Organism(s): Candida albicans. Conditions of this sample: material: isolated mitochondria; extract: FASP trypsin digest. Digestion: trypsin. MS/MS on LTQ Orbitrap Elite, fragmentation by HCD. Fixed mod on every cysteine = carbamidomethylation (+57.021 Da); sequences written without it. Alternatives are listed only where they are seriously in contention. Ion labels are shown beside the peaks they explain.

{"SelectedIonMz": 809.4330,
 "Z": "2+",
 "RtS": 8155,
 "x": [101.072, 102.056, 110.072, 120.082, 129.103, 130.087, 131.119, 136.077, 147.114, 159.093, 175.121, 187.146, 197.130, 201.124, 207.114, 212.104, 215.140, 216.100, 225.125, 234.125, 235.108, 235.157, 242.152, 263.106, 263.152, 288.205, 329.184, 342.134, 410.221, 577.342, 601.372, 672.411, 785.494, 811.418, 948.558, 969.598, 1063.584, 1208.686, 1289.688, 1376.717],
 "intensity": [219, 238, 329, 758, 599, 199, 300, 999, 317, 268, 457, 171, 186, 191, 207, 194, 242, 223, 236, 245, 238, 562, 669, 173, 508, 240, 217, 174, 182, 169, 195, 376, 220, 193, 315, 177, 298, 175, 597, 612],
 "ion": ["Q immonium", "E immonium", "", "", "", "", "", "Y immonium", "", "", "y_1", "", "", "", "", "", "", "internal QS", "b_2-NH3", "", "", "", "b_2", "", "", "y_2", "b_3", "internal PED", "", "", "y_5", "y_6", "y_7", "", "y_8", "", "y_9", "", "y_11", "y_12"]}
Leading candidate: IQSPEDYLAAIELR (confidence 0.99)
Formula: C72H116N18O24 | Theoretical neutral mass: 1616.8410 Da | Precursor error: +6.5 ppm | Matched intensity: 49% | Bonds covered: 9 of 13 | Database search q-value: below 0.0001 | Organism: Candida albicans | Residues the ladder does not order: I1-Q2, P4-E5, A10-E12